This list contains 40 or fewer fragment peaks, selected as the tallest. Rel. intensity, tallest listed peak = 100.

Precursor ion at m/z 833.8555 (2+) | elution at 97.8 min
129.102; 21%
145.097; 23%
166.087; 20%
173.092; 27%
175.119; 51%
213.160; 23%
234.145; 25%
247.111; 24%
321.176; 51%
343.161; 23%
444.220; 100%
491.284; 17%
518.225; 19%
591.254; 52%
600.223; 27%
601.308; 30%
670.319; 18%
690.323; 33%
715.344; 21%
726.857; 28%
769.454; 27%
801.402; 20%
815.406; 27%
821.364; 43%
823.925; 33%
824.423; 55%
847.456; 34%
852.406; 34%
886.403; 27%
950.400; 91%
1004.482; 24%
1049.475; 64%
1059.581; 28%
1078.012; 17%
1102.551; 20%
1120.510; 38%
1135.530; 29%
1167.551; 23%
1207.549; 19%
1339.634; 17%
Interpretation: TADDGSAVEMVM(ox)PGDR (near certain)
PTMs: oxidation on M12; Elemental formula: C65H107N19O28S2; Monoisotopic mass: 1665.6974 Da; Precursor error: -0.6 ppm; Explained intensity: 47%; Bond coverage: 10 of 15; Measured neutral mass: 1665.696 Da; Order not shown by the fragments: T1-A2, D3-G5, P13-D15
Fragment assignments:
145.097: a2
173.092: b2
175.119: y1
247.111: internal VM(ox)
444.220: y4
591.254: y5
600.223: b7-H2O
690.323: y6
821.364: y7
886.403: y8-CH4SO
950.400: y8
1049.475: y9
1120.510: y10
1207.549: y11

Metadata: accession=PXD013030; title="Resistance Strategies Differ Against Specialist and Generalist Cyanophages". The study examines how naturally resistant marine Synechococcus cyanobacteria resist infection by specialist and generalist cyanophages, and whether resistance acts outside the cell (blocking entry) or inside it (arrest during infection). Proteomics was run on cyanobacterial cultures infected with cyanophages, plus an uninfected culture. Experimental condition: organism: Synechococcus; treatment: cyanophage infection. Digest: trypsin. Instrument used: Q Exactive. Fragmentation used: HCD.